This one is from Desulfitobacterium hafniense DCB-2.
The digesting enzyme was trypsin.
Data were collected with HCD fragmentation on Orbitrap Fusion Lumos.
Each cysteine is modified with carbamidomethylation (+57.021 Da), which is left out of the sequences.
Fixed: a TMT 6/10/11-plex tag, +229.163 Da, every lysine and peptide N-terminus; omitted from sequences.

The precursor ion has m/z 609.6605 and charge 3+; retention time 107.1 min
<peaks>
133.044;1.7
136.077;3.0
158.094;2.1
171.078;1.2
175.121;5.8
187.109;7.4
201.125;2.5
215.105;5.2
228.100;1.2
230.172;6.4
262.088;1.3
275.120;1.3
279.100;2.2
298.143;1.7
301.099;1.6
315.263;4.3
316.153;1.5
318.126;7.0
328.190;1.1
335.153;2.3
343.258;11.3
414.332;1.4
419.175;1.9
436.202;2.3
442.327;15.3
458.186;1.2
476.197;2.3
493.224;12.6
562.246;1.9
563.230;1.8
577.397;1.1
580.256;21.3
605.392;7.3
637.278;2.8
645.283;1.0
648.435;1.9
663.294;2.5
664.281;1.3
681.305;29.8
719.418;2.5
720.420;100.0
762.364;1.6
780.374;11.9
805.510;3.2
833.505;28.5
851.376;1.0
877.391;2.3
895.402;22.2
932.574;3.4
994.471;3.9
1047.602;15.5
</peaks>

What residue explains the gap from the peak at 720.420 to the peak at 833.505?
Subtraction gives 113.085, which matches the residue mass of leucine or isoleucine (L/I) (113.084).

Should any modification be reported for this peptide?
Modifications to report: none.

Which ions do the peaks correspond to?
m/z 175.121: y1
m/z 335.153: y2
m/z 436.202: y3
m/z 493.224: y4
m/z 580.256: y5
m/z 681.305: y6
m/z 780.374: y7
m/z 895.402: y8
m/z 994.471: y9
m/z 343.258: b1
m/z 442.327: b2
m/z 605.392: b3
m/z 720.420: b4
m/z 833.505: b5
m/z 932.574: b6
m/z 1047.602: b7
m/z 158.094: y1-NH3
m/z 318.126: y2-NH3
m/z 419.175: y3-NH3
m/z 476.197: y4-NH3
m/z 562.246: y5-H2O
m/z 563.230: y5-NH3
m/z 663.294: y6-H2O
m/z 664.281: y6-NH3
m/z 762.364: y7-H2O
m/z 877.391: y8-H2O
m/z 315.263: a1
m/z 414.332: a2
m/z 577.397: a3
m/z 805.510: a5
m/z 187.109: int. VD-CO
m/z 201.125: int. VT
m/z 215.105: int. VD
m/z 262.088: int. TC
m/z 279.100: int. YD
m/z 298.143: int. DVT-H2O
m/z 316.153: int. DVT
m/z 328.190: int. DIV
m/z 133.044: Imm-C(cam)
m/z 136.077: Imm-Y
m/z 230.172: tag ion

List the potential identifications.
1. IVYDIVDVTSGTCR (confident)

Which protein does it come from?
Septum site-determining protein MinD (Dhaf_4346, B8FUT1), residues 56 to 69.

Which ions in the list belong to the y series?
y1, y2, y3, y4, y5, y6, y7, y8 and y9.